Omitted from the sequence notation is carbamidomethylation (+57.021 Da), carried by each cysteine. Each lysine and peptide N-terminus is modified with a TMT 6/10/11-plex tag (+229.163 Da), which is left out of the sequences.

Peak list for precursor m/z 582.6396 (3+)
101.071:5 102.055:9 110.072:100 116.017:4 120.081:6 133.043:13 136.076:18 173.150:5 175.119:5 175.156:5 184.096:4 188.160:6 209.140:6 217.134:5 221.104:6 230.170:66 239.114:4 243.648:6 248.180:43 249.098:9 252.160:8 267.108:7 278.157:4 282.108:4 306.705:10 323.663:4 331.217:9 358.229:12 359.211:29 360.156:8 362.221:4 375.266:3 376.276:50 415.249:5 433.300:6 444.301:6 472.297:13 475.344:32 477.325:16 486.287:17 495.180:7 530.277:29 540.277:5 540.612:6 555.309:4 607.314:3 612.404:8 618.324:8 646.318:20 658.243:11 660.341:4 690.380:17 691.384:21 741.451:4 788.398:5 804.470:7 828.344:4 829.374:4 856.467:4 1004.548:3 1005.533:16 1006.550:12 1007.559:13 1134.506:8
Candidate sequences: {"QQCPFDEHVK": "99%"}
Modifications: only the fixed ones | Monoisotopic mass: 1744.8972 Da | Explained intensity: 48% | Bond coverage: 8 of 9 | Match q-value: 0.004 | Protein match: Albumin (ALB, P02769) | Measured neutral mass: 1744.897 Da | Termini: one end was not made by the enzyme
Ion assignments:
- y(1), 376.28
- y(2), 475.34
- y(3), 612.40
- y(3)++, 306.71
- y(4), 741.45
- y(5), 856.47
- b(1), 358.23
- b(2), 486.29
- b(3), 646.32
- b(7), 1134.51
- y(4)-H2O++, 362.22
- a(3), 618.32
- internal PFD, 360.16
- imm Q, 101.07
- imm E, 102.06
- imm H, 110.07
- imm F, 120.08
- imm C(cam), 133.04
- cleaved tag, 230.17

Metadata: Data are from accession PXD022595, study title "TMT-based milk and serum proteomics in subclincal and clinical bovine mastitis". The sample under study is from Bos taurus. The proteins were cleaved with trypsin. Mass spectrometer: Q Exactive.